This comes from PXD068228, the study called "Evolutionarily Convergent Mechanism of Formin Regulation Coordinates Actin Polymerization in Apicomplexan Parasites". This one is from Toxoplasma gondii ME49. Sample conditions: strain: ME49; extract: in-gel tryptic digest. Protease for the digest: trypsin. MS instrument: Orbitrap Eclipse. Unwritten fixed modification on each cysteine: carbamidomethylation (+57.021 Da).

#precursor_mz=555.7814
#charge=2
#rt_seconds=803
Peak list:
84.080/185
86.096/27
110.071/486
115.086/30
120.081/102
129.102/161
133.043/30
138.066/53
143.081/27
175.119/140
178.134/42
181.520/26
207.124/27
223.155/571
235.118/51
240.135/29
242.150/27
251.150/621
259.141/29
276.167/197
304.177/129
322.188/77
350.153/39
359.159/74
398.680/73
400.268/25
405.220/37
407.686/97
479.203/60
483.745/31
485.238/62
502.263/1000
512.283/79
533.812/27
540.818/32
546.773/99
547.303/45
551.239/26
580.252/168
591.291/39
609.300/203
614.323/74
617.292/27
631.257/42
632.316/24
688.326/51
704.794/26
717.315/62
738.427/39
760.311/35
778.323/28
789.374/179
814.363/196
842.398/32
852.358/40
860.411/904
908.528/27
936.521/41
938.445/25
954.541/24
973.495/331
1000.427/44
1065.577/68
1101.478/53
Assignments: 86.096 is L/I immonium, 110.071 is H immonium, 175.119 is y1, 223.155 is a2, 251.150 is b2, 259.141 is y2-NH3, 276.167 is y2, 304.177 is b3-H2O, 322.188 is b3, 359.159 is internal ATAD, 405.220 is b4-H2O, 485.238 is y4-NH3, 502.263 is y4, 546.773 is parent-H2O 2+, 591.291 is b6-H2O, 609.300 is b6, 617.292 is y5, 688.326 is y6, 789.374 is y7, 842.398 is y8-H2O, 860.411 is y8, 973.495 is y9
Top candidate: HLATADPETR [confident]
Elemental formula: C46H75N15O17; Theoretical neutral mass: 1109.5465 Da; Precursor error: +1.5 ppm; Share of listed intensity explained: 69%; Cleavages seen: 8 of 9; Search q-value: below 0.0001; From protein: Transmembrane protein (TGME49_261430, S8F4F9); Location: 270-279
Likely also present: KEFCTGEPHTSCGR, 3+, precursor 555.91. Ions: 479.203 is y4, 580.252 is y5, 717.315 is y6, 814.363 is y7, 852.358 is b7, 1000.427 is y9, 1101.478 is y10